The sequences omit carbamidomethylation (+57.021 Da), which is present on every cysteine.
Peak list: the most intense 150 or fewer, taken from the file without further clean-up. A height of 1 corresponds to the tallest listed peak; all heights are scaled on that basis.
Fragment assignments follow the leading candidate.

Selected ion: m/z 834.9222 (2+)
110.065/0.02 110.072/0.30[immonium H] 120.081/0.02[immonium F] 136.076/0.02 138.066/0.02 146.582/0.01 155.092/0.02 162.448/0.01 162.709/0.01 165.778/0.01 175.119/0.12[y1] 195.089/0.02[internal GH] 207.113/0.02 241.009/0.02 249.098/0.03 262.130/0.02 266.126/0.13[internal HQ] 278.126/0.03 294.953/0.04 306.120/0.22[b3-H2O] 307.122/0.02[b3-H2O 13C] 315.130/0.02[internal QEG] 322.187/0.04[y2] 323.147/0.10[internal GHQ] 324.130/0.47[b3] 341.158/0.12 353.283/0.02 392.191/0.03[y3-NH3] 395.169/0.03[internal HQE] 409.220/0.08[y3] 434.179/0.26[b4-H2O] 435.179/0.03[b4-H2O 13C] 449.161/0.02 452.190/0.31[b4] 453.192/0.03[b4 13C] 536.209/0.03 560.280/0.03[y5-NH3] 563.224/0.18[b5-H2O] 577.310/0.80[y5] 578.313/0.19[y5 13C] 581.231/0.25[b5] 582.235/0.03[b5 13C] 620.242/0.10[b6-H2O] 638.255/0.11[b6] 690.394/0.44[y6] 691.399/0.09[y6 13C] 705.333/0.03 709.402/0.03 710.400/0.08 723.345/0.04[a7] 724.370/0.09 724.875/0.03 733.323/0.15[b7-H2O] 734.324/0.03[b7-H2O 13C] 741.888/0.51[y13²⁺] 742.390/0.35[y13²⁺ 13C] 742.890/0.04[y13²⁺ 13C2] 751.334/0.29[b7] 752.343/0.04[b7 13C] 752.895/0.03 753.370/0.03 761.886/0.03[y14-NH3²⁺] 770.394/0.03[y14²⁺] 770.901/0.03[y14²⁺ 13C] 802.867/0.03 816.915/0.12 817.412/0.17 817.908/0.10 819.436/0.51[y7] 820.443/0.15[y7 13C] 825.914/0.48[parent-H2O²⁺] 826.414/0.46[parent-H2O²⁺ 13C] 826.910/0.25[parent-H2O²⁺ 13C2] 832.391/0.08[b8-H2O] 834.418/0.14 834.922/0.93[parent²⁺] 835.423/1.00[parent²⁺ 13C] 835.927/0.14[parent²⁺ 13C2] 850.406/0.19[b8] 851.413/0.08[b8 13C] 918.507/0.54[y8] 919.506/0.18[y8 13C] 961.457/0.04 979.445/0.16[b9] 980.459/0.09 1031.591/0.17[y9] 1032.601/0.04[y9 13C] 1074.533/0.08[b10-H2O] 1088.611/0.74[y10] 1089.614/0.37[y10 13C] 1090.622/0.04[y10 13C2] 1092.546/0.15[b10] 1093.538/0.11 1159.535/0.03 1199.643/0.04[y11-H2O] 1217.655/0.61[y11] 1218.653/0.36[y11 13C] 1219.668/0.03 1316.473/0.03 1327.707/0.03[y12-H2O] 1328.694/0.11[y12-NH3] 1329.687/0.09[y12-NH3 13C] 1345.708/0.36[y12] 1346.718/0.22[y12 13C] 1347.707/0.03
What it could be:
* EGHQEGLVELPASFR - confident
PTMs: none | Elemental formula: C73H113N21O24 | Error: +1.9 ppm | Intensity explained: 89% | Backbone bonds with an ion: 13 of 14 | Protein match: Epithelial sodium channel subunit delta (SCNN1D, P51172) | Position in protein: 207-221 | Observed mass: 1667.830 Da | Order not shown by the fragments: P11-A12

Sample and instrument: The sample originates from Homo sapiens. Protease used: trypsin. Note that fragmentation was by HCD.